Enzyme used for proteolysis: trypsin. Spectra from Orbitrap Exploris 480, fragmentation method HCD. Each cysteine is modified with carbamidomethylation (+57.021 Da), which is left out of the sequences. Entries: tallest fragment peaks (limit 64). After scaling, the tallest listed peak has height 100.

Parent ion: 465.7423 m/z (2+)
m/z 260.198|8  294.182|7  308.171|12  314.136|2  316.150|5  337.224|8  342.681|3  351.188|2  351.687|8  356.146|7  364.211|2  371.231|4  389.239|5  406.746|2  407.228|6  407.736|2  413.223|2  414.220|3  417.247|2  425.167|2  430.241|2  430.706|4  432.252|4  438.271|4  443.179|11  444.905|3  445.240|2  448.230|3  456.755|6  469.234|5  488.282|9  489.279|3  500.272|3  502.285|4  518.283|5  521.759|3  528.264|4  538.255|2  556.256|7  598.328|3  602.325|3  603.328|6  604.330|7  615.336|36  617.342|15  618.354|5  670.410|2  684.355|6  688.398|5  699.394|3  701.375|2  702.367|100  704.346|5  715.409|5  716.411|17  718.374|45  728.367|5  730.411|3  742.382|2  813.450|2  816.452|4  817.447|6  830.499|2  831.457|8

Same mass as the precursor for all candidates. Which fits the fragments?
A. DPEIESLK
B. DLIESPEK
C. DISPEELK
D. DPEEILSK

C, that is, DISPEELK. Per candidate, the matched b and y ions number 1 for A, 2 for B, 8 for C and 0 for D.

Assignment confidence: very high, 99%
Fragment matches:
m/z 260.198: y2
m/z 308.171: y5^2
m/z 314.136: internal SPE
m/z 316.150: b3
m/z 342.681: y6-H2O^2
m/z 351.687: y6^2
m/z 356.146: internal PEE
m/z 371.231: y3-H2O
m/z 389.239: y3
m/z 443.179: internal SPEE
m/z 500.272: y4-H2O
m/z 518.283: y4
m/z 615.336: y5
m/z 684.355: y6-H2O
m/z 702.367: y6
Likely also present: VLTEALER [z=2] - y3 417.247, y4 488.282, y6 718.374, y7 831.457